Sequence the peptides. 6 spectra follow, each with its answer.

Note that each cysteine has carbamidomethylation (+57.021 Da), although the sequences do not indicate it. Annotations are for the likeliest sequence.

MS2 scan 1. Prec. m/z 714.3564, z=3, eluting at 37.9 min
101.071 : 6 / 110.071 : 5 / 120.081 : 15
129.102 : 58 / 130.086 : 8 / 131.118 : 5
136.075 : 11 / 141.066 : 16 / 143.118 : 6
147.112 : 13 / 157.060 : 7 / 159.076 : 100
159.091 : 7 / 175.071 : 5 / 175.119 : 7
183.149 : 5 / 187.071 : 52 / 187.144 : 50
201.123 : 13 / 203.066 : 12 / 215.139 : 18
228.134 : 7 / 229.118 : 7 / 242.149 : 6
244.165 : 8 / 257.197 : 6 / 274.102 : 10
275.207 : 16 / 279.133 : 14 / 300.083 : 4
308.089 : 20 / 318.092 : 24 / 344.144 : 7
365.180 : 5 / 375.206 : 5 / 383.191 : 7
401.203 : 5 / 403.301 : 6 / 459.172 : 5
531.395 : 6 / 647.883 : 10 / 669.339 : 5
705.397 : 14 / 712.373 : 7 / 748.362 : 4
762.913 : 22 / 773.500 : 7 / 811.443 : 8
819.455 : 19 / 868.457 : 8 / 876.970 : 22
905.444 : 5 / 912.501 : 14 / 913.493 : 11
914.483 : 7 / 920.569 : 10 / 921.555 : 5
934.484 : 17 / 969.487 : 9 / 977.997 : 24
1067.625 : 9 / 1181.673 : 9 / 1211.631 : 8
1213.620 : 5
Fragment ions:
147.11 y1 +K
275.21 y2 +K
403.30 y3 +K
531.40 y4 +K
773.50 y6 +NQ
920.57 y7 +F
1067.63 y8 +F
1181.67 y9 +N
647.88 y10 2+ +L
705.40 y11 2+ +D
762.91 y12 2+ +D
819.46 y13 2+ +L
876.97 y14 2+ +D
934.48 y15 2+ +D
978.00 y16 2+ +S
187.07 b2 +DA
274.10 b3 +S
129.10 y1-H2O
130.09 y1-NH3
257.20 y2-H2O
868.46 y14-NH3 2+
969.49 y16-NH3 2+
159.08 a2
175.07 internal SD-CO
201.12 internal DL-CO
203.07 internal SD
228.13 internal LN
229.12 internal DL
300.08 internal SDD-H2O
318.09 internal SDD
344.14 internal DDL
459.17 internal DDLD
101.07 imm Q
120.08 imm F
Best candidate: DASDDLDDLNFFNQKKKK - confident
Elemental formula: C93H145N25O33 | Cleavages seen: 15 of 17

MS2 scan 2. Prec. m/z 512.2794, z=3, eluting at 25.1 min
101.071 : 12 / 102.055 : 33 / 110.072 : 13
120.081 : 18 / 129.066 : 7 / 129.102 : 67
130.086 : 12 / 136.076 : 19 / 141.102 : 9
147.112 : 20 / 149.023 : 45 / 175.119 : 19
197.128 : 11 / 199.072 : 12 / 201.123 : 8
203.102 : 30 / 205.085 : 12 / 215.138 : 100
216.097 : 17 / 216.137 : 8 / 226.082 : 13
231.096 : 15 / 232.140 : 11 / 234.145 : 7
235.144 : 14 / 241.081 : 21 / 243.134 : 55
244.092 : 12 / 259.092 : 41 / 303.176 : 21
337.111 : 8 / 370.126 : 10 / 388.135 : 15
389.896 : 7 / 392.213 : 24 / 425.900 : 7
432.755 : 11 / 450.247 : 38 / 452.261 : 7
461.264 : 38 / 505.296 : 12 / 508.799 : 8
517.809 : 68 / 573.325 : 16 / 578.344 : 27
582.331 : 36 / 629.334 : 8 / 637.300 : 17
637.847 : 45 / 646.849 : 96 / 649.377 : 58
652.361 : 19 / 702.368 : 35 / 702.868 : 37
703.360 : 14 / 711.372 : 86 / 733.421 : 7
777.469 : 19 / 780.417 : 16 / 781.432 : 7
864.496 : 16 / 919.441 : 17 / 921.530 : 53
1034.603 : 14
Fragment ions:
175.12 y1 +R
232.14 y2 +G
303.18 y3 +A
450.25 y4 +F
578.34 y5 +K
649.38 y6 +A
777.47 y7 +K
864.50 y8 +S
432.76 y8 2+
921.53 y9 +G
461.26 y9 2+
1034.60 y10 +L
517.81 y10 2+
582.33 y11 2+ +E
646.85 y12 2+ +E
711.37 y13 2+ +E
243.13 b2 +IE
452.26 y9-H2O 2+
508.80 y10-H2O 2+
573.33 y11-H2O 2+
637.85 y12-H2O 2+
702.37 y13-H2O 2+
702.87 y13-NH3 2+
215.14 a2
101.07 internal AG-CO
129.07 internal AG
231.10 internal EE-CO
241.08 internal EE-H2O
259.09 internal EE
370.13 internal EEE-H2O
388.14 internal EEE
102.06 imm E
120.08 imm F
Best candidate: IEEELGSKAKFAGR - confident
Elemental formula: C67H111N19O22 | Cleavages seen: 13 of 13

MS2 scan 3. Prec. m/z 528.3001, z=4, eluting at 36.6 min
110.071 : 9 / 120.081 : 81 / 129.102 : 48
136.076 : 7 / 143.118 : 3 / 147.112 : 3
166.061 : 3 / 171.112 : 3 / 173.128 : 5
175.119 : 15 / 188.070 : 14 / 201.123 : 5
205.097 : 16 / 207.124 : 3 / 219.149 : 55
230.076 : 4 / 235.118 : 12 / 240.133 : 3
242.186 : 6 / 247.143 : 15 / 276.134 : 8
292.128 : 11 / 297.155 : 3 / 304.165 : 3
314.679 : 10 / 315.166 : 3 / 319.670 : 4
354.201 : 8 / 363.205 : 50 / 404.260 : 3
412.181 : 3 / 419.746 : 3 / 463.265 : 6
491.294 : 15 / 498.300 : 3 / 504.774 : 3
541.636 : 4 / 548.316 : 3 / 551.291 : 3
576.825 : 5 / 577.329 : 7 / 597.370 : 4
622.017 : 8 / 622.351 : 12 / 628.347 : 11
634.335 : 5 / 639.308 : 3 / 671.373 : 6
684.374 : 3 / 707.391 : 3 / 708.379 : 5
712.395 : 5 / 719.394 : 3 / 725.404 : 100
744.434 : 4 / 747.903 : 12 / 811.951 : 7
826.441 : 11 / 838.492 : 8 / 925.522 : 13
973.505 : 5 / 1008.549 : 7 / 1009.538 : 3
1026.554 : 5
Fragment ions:
175.12 y1 +R
404.26 y3 +TK
491.29 y4 +S
628.35 y5 +H
314.68 y5 2+
725.40 y6 +P
363.21 y6 2+
838.49 y7 +I
419.75 y7 2+
925.52 y8 +S
463.27 y8 2+
548.32 y10 2+ +GL
576.83 y11 2+ +G
634.34 y12 2+ +D
719.39 y14 2+ +AV
747.90 y15 2+ +G
811.95 y16 2+ +K
541.64 y16 3+
622.02 y19 3+ +GAL
247.14 b2 +VF
304.17 b3 +G
744.43 b8
707.39 y6-H2O
708.38 y6-NH3
354.20 y6-H2O 2+
219.15 a2
143.12 internal AV-CO
171.11 internal AV
173.13 internal LS-CO
201.12 internal LS
205.10 internal FG
207.12 internal PH-CO
230.08 internal DGG
235.12 internal PH
242.19 internal LK
276.13 internal FGA
315.17 internal GGLS
551.29 internal PHSTK
110.07 imm H
120.08 imm F
577.33 y11 2+ 13C
622.35 y19 3+ 13C
Best candidate: VFGALKGAVDGGLSIPHSTKR - confident
Elemental formula: C94H156N28O27 | Cleavages seen: 16 of 20

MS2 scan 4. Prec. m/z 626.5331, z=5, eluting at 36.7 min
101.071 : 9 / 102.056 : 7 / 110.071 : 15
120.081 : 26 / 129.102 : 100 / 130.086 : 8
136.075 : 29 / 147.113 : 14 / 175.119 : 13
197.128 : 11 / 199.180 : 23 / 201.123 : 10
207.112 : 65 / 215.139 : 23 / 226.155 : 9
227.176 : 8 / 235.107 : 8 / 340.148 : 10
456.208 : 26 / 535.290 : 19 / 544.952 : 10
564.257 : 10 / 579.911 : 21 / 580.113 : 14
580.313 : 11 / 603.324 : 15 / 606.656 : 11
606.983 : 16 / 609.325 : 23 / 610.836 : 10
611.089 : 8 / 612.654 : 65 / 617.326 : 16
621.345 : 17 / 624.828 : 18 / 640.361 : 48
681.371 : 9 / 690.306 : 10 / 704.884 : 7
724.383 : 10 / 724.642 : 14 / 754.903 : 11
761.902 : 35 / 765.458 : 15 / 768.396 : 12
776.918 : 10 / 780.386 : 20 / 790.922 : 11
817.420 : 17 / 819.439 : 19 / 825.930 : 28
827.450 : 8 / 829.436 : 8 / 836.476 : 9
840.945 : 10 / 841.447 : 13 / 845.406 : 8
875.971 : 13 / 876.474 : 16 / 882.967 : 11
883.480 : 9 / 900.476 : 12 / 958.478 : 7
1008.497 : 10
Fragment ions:
175.12 y1 +R
829.44 y7
900.48 y8 +A
624.83 y11 2+ +GYK
681.37 y12 2+ +L
754.90 y13 2+ +F
840.95 y15 2+ +TA
235.11 b2 +SF
690.31 b6
836.48 y8-CH4SO
207.11 a2
456.21 internal PKDD
110.07 imm H
120.08 imm F
136.08 imm Y
841.45 y15 2+ 13C
Best candidate: SFPKDDPSKPVHLTAFLGYKAGM(ox)THIVR - probable
Elemental formula: C143H222N38O39S | Cleavages seen: 9 of 27

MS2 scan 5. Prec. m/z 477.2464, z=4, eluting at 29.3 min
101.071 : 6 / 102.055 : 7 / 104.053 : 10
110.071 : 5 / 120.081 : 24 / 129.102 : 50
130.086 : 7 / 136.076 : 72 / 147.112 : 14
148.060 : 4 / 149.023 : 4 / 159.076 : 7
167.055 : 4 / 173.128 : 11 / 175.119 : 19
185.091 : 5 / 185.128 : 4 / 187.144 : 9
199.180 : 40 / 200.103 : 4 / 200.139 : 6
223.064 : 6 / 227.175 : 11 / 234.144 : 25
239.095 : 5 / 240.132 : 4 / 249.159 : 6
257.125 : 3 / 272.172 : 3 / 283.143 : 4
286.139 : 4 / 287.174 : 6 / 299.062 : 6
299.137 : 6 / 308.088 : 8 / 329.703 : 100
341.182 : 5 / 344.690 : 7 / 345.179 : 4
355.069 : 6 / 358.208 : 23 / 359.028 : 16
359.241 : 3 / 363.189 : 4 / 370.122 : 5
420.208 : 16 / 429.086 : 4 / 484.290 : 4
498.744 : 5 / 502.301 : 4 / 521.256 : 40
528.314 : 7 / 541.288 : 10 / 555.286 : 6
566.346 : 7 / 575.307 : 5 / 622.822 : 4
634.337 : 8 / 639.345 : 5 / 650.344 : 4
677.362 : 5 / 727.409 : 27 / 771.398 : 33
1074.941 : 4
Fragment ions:
147.11 y1 +K
234.14 y2 +S
363.19 y3 +E
420.21 y4 +G
521.26 y5 +T
634.34 y6 +I
555.29 b9 2+
129.10 y1-H2O
130.09 y1-NH3
345.18 y3-H2O
358.21 internal TQK
101.07 imm Q
102.06 imm E
104.05 imm M
136.08 imm Y
Best candidate: MKETQKSIYYITGESK - probable
Elemental formula: C84H136N20O28S | Cleavages seen: 7 of 15

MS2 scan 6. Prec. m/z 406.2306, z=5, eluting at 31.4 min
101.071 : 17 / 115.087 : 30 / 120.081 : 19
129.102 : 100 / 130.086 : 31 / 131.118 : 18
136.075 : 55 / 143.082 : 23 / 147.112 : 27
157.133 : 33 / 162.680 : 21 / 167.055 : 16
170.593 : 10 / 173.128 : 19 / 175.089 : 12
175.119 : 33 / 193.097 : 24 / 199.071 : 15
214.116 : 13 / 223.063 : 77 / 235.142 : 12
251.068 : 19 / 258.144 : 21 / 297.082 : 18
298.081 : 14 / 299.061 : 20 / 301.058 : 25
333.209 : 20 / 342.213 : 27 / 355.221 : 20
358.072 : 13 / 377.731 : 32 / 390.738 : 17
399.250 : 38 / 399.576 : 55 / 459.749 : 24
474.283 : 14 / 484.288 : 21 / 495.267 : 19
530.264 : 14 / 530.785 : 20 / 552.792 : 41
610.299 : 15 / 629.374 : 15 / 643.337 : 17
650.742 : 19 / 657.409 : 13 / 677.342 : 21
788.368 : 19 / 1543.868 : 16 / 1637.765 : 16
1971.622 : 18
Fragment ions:
147.11 y1 +K
677.34 y6
459.75 y8 2+ +LQ
495.27 y9 2+ +A
530.79 y10 2+ +A
1543.87 y16
484.29 b4
342.21 b6 2+ +KA
377.73 b7 2+ +A
129.10 y1-H2O
130.09 y1-NH3
258.14 y2-H2O
788.37 y7-NH3
333.21 b6-H2O 2+
214.12 internal AAA
101.07 imm Q
Best candidate: LRVDKAAAAAAALQAKSDEK - probable
Elemental formula: C86H151N27O29 | Cleavages seen: 8 of 19

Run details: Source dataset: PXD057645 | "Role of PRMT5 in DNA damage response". The sample comes from Homo sapiens. The study examines PRMT5, a symmetric arginine dimethyltransferase, and its interacting nuclear and mitochondrial proteins in human cells, and evaluates arginine methylation of these partners. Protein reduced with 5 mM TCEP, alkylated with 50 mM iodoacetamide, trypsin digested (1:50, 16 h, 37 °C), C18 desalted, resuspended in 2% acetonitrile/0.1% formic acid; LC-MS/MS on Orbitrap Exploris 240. enzyme=trypsin. Mass spectrometer: Orbitrap Exploris 240. Fragmentation method: HCD.